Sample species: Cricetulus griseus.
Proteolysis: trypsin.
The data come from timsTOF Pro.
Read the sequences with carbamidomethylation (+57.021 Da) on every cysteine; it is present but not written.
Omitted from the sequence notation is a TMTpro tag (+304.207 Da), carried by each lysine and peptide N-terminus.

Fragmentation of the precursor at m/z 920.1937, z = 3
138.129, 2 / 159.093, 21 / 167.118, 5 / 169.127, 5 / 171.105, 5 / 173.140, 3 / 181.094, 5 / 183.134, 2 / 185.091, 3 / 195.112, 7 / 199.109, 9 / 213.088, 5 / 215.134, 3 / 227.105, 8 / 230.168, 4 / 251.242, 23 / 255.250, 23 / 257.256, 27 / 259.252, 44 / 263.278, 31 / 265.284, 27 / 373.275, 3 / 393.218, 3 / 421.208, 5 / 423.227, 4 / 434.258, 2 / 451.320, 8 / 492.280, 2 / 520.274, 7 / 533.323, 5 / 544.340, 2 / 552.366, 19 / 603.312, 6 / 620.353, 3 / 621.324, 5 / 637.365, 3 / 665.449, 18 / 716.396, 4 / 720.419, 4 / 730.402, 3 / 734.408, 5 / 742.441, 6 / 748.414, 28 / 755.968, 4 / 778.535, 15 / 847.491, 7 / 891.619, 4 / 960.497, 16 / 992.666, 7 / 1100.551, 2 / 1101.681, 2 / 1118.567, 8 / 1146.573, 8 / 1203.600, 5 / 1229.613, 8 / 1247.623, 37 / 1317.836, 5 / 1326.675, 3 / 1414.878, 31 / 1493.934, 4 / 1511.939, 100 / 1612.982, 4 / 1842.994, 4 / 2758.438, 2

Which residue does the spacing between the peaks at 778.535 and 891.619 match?
The separation is 113.084, consistent with leucine or isoleucine (L/I) at residue mass 113.084.

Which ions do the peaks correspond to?
451.320 → y1
552.366 → y2
665.449 → y3
778.535 → y4
891.619 → y5
992.666 → y6
1317.836 → y9
1414.878 → y10
1511.939 → y11
1612.982 → y12
434.258 → b1
533.323 → b2
620.353 → b3
748.414 → b4
960.497 → b6
1146.573 → b7
1247.623 → b8
1493.934 → y11-H2O
730.402 → b4-H2O
1229.613 → b8-H2O
1326.675 → b9-H2O
720.419 → a4
167.118 → int. PP-CO
185.091 → int. PD-CO
195.112 → int. PP
199.109 → int. TP
213.088 → int. PD
421.208 → int. PPPE
520.274 → int. PPPEV
621.324 → int. PPPEVT
159.093 → immonium W

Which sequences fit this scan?
EVSQPDWTPPPEVTLLLTK
Estimated confidence: 99%

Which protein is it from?
Protein disulfide-isomerase (H671_8g19557, A0A061HWS2), residues 891 to 909; it is shared, with other genes numbering 1.